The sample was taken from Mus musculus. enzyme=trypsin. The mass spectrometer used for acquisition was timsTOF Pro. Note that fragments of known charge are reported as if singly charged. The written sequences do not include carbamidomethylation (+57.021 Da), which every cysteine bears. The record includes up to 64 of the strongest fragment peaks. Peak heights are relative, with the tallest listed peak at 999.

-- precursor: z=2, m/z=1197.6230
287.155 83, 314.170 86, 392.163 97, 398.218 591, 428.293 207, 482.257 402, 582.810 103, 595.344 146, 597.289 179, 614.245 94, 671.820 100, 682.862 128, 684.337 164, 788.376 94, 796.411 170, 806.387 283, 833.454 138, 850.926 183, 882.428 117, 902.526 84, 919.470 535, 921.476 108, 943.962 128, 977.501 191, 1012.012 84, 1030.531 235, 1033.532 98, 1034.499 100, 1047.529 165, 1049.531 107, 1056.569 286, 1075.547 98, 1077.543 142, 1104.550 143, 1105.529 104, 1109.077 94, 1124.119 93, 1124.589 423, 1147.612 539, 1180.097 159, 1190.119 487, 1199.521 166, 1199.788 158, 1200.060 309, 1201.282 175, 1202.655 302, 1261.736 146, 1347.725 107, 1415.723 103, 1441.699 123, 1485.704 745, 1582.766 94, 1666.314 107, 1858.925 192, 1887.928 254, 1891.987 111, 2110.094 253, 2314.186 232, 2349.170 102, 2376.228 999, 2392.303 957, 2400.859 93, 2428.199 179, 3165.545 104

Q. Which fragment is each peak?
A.
482.257 y_4
595.344 y_5 +L
833.454 y_7 +TH
977.501 y_9 +GS
1147.612 y_11 +VA
1347.725 y_13 +SI
2110.094 y_20
398.218 b_3 +FHL
806.387 b_7
919.470 b_8 +I
1047.529 b_9 +Q
1030.531 b_19++
1124.589 b_21++ +ST
788.376 b_7-H2O

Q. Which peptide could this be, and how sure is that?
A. {"FHLGSYTIQSIVAGSTHLFSTK": "high"}